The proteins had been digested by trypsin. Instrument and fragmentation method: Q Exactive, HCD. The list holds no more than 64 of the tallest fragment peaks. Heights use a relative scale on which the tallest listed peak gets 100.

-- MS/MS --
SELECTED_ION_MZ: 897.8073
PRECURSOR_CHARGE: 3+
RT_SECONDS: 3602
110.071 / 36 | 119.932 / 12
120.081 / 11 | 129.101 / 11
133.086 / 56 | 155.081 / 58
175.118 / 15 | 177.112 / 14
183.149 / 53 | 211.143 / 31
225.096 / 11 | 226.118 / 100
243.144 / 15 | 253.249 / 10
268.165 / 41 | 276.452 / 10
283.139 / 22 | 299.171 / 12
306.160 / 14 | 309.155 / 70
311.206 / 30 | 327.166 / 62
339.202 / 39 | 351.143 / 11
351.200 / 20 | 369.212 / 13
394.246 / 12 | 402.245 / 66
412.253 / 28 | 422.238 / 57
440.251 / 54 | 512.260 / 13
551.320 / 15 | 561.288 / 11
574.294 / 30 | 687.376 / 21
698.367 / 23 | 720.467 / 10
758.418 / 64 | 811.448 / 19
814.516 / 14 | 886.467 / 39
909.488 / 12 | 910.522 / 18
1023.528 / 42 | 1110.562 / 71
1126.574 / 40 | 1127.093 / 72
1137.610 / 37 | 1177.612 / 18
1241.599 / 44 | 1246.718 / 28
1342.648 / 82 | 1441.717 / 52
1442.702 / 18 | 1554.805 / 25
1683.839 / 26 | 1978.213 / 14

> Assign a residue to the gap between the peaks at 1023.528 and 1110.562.
The observed gap, 87.034, agrees with the residue mass of serine (S), 87.032.

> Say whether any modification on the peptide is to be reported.
No modification to report.

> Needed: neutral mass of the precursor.
M = (m/z − 1.00728) × 3 = 2690.400 Da.

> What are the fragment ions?
226.118 is internal PGA | 1342.648 is y13 | 1110.562 is y11 | 402.245 is y4 | 758.418 is y8 | 327.166 is internal PGAT | 155.081 is internal PG | 422.238 is b5-H2O | 440.251 is b5 | 183.149 is a2 | 1441.717 is y14 | 1241.599 is y12 | 1023.528 is y10 | 268.165 is b3 | 1126.574 is y22++ | 886.467 is y9 | 339.202 is b4 | 1137.610 is b12 | 110.071 is immonium H | 211.143 is b2 | 574.294 is y6 | 311.206 is a4 | 412.253 is a5 | 1683.839 is y16 | 1554.805 is y15 | 687.376 is y7 | 175.118 is y1 | 369.212 is internal TPGL | 225.096 is internal SH

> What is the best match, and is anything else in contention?
LPGATPGLTTVEIVTMSHQALGDVAGR [0.98]

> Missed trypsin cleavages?
It has none.

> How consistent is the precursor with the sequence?
A theoretical m/z of 897.8093 puts the error at -2.3 ppm.

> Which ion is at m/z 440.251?
m/z: 440.251 | Ion: b5 | Description: the first 5 residues (LPGAT), charge 1+